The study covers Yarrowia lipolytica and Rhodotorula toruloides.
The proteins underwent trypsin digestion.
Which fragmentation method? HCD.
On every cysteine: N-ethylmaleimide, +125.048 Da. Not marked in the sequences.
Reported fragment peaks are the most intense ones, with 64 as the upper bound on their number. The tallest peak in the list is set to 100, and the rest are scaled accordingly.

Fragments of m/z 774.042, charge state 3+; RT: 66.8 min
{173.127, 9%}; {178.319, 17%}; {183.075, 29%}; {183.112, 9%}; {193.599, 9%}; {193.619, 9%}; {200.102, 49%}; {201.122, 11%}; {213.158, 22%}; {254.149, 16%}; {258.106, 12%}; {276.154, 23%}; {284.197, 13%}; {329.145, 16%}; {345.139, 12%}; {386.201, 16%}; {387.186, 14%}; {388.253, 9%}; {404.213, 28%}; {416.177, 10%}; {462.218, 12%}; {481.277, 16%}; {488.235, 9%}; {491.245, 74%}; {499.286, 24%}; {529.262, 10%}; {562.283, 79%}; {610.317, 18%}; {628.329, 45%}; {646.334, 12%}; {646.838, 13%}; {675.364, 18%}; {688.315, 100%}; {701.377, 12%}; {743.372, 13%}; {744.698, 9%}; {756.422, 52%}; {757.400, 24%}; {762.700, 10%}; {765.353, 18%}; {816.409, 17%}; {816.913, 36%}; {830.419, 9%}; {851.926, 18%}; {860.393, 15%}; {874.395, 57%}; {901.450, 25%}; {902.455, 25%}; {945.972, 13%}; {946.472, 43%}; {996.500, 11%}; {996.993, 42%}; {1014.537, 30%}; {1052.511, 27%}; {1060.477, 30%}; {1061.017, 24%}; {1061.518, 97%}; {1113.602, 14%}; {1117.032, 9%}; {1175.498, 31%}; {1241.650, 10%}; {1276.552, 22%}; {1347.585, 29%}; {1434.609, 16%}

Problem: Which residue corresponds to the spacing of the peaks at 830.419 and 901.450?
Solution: The distance between the peaks is 71.031, which fits the residue mass of alanine (A), 71.037.

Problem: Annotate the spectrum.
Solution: 701.377 = y5; 830.419 = y6; 901.450 = y7; 1014.537 = y8; 1113.602 = y9; 1241.650 = y10; 816.409 = y13^2; 851.926 = y14^2; 902.455 = y15^2; 945.972 = y16^2; 996.500 = y17^2; 1061.017 = y18^2; 200.102 = b2; 329.145 = b3; 1052.511 = y18-17^2; 183.075 = b2-17; 284.197 = internal VLA

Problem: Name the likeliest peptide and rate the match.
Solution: AQETSTAFNEQVLAEHEIFR
ID confidence: 0.99
Could also be: n/a

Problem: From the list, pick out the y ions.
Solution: y5, y6, y7, y8, y9, y10, y13, y14, y15, y16, y17 and y18.